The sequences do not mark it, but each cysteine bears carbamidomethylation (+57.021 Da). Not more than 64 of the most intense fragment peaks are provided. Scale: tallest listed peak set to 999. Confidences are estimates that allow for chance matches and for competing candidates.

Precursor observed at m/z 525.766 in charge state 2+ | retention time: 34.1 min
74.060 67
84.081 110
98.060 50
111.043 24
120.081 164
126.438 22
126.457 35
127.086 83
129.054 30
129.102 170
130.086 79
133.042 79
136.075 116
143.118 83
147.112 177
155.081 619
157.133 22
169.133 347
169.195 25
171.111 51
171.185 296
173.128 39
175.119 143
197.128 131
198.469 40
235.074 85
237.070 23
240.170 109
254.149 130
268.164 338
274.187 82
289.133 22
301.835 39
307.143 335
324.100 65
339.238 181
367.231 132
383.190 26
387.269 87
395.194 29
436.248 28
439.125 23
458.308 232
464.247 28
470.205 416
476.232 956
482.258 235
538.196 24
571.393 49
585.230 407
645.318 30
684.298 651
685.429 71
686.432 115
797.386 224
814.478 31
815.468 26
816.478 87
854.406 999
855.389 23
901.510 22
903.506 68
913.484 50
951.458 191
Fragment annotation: y7 (854.406), y8++ (476.232), y5 (684.298), PG internal (155.081), y3 (470.205), y4 (585.230), a2 (169.133), PGI internal (268.164), y2 (307.143), PGIVD internal (482.258), y6 (797.386), y8 (951.458), a4 (339.238), y1 (147.112), y1-H2O (129.102), b4 (367.231), b2 (197.128), b3 (254.149), Imm-Y (136.075), Imm-K-NH3 (84.081), GI-CO internal (143.118), PG-CO internal (127.086), y1-NH3 (130.086), Imm-C(cam) (133.042), YC internal (324.100), GI internal (171.111), PGIVDY internal (645.318), VDYC internal (538.196), DYC internal (439.125), y2-H2O (289.133)
Top hit: VPGIVDYCK
Probability: 99%
PTMs: only the fixed ones
Matched intensity: 77%
Bond coverage: 8 of 8
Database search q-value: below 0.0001
Species: Sordaria macrospora
Precursor neutral mass: 1049.517 Da
Probable second peptide in the scan: M[Oxidation]SENLAIVR [z=2] - y1 (175.119), b2 (235.074), y2 (274.187), y3 (387.269), y4 (458.308), y5 (571.393), y6 (685.429), y7 (814.478), y8 (901.510)

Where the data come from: The origin of the sample is Sordaria macrospora. Recorded for this sample: strain: R19027 (wild type); genotype: wild type; genome: PRJNA391581; material: mycelium; time: 7 days; medium: BMM liquid medium; method: trypsin digestion, pH 8. Digestion of the proteins employed trypsin.